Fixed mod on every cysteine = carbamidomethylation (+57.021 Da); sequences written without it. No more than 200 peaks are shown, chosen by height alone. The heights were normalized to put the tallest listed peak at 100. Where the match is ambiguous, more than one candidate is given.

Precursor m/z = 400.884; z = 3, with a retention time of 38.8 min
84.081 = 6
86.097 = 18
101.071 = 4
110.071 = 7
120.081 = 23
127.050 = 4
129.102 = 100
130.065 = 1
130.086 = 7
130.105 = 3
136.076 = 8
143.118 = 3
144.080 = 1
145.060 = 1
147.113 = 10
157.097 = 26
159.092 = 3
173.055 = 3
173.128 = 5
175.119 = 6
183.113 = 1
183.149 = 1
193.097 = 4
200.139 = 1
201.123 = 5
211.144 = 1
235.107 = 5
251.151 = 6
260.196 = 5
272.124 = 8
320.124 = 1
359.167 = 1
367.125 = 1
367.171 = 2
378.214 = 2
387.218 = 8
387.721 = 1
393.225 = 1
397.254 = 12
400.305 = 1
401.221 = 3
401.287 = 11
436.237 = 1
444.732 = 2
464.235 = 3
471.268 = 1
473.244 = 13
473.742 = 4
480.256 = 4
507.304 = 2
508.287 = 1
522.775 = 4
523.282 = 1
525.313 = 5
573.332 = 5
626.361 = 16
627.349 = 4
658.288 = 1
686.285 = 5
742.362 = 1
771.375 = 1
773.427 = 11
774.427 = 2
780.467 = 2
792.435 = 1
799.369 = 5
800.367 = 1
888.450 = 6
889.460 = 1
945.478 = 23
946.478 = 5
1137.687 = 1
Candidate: GVVGDFTQHLK - 99%
Modifications: none
Elemental formula: C54H85N15O16
Calculated mass: 1199.6299 Da
Explained intensity: 78%
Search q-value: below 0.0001
Source protein: Histidine N-alpha-methyltransferase (egtD, A0A9R0UA68)
Taxon: Amycolatopsis mediterranei
Neutral mass: 1199.630 Da
Identified fragments:
84.081	imm K-NH3
86.097	imm L/I
101.071	imm Q
110.071	imm H
120.081	imm F
129.102	a2
130.086	y1-NH3
130.105	a2 iso1
145.060	internal-GD-CO
147.113	y1
157.097	b2
173.055	internal-GD
251.151	internal-HL
260.196	y2
272.124	internal-VGD
320.124	internal-GDF
367.171	internal-TQH
378.214	y6-H2O²⁺
387.218	y6²⁺
387.721	y6²⁺ iso1
397.254	y3
444.732	y7²⁺
464.235	y8-H2O²⁺
473.244	y8²⁺
473.742	y8²⁺ iso1
480.256	internal-TQHL
507.304	y4-H2O
508.287	y4-NH3
522.775	y9²⁺
525.313	y4
626.361	y5
773.427	y6
774.427	y6 iso1
888.450	y7
889.460	y7 iso1
945.478	y8
946.478	y8 iso1

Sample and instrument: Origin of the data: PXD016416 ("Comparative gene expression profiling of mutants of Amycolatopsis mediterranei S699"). The origin of the sample is Amycolatopsis mediterranei S699. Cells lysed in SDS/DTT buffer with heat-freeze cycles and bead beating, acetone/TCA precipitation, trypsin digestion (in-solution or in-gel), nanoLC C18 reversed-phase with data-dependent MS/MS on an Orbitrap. Experimental condition: material: cells. Proteolysis was carried out with trypsin. Measurements were performed with Q Exactive as the instrument.